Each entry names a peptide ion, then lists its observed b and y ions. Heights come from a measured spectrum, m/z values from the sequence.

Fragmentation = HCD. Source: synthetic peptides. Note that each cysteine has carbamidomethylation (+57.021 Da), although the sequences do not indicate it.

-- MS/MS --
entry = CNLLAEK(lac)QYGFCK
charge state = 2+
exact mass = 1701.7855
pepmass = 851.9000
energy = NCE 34
147.113 (I=100) [y1]
511.233 (I=86) [y4]
901.445 (I=34) [b7]
1202.551 (I=94) [y9]

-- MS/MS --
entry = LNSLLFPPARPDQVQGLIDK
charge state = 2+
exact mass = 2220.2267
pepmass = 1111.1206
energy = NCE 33
147.113 (I=16) [y1]
228.134 (I=31) [b2]
262.140 (I=46) [y2]
315.166 (I=56) [b3]
375.224 (I=17) [y3]
428.250 (I=40) [b4]
488.308 (I=8) [y4]
541.334 (I=13) [b5]
545.329 (I=26) [y5]
767.423 (I=30) [y14²⁺]
867.470 (I=5) [b16²⁺]
900.515 (I=7) [y8]
1109.647 (I=13) [b10]
1321.726 (I=22) [b12]
1436.786 (I=18) [y13]
1533.838 (I=100) [y14]
1548.853 (I=8) [b14]
1680.907 (I=24) [y15]
1793.991 (I=8) [y16]

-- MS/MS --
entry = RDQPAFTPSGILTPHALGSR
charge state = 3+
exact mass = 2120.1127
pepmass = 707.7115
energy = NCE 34
175.119 (I=44) [y1]
249.127 (I=4) [b4²⁺]
284.646 (I=4) [b5²⁺]
319.172 (I=3) [y3]
320.680 (I=24) [y6²⁺]
358.180 (I=4) [b6²⁺]
369.206 (I=30) [y7²⁺]
400.194 (I=7) [b3]
408.704 (I=4) [b7²⁺]
419.730 (I=7) [y8²⁺]
432.257 (I=7) [y4]
497.247 (I=3) [b4]
503.294 (I=19) [y5]
568.284 (I=18) [b5]
640.353 (I=10) [y6]
653.367 (I=5) [y13²⁺]
715.352 (I=27) [b6]
737.405 (I=100) [y7]
816.400 (I=40) [b7]
838.453 (I=35) [y8]
951.537 (I=31) [y9]
1000.485 (I=4) [b9]
1057.506 (I=58) [b10]
1064.621 (I=4) [y10]
1121.643 (I=6) [y11]
1170.590 (I=29) [b11]
1208.675 (I=8) [y12]
1283.674 (I=7) [b12]
1305.727 (I=19) [y13]
1384.722 (I=10) [b13]

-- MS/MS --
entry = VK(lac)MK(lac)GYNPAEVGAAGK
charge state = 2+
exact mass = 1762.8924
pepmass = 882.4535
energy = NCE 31
147.113 (I=100) [y1]
204.134 (I=5) [y2]
275.171 (I=16) [y3]
300.192 (I=70) [b2]
346.208 (I=11) [y4]
400.219 (I=31) [y9²⁺]
403.230 (I=16) [y5]
431.232 (I=96) [b3]
502.298 (I=16) [y6]
567.283 (I=3) [y12²⁺]
567.287 (I=3) [b9²⁺]
631.341 (I=15) [y7]
631.348 (I=15) [b4]
681.342 (I=15) [b11²⁺]
745.371 (I=11) [b13²⁺]
799.431 (I=23) [y9]
913.474 (I=29) [y10]
1133.559 (I=20) [y12]
1133.566 (I=20) [b9]
1262.609 (I=6) [b10]
1333.675 (I=3) [y13]
1361.677 (I=7) [b11]
1464.715 (I=17) [y14]

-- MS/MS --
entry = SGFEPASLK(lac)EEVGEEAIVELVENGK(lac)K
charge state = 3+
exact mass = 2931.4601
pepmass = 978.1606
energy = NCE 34
145.061 (I=2) [b2]
147.113 (I=15) [y1]
292.129 (I=36) [b3]
347.229 (I=19) [y2]
404.250 (I=34) [y3]
421.172 (I=49) [b4]
518.225 (I=3) [b5]
518.293 (I=52) [y4]
589.262 (I=25) [b6]
624.293 (I=5) [b11²⁺]
647.336 (I=72) [y5]
673.827 (I=3) [b12²⁺]
676.294 (I=13) [b7]
702.338 (I=3) [b13²⁺]
746.404 (I=80) [y6]
766.859 (I=3) [b14²⁺]
789.378 (I=28) [b8]
831.381 (I=5) [b15²⁺]
843.451 (I=3) [y15²⁺]
859.488 (I=68) [y7]
866.899 (I=5) [b16²⁺]
972.494 (I=10) [y17²⁺]
988.531 (I=89) [y8]
1087.599 (I=100) [y9]
1118.536 (I=18) [b10]
1200.683 (I=30) [y10]
1247.579 (I=25) [b11]
1271.721 (I=17) [y11]
1346.647 (I=30) [b12]
1400.763 (I=8) [y12]
1403.669 (I=10) [b13]
1532.712 (I=8) [b14]
1586.827 (I=9) [y14]
1661.754 (I=6) [b15]
1685.896 (I=2) [y15]
1732.791 (I=11) [b16]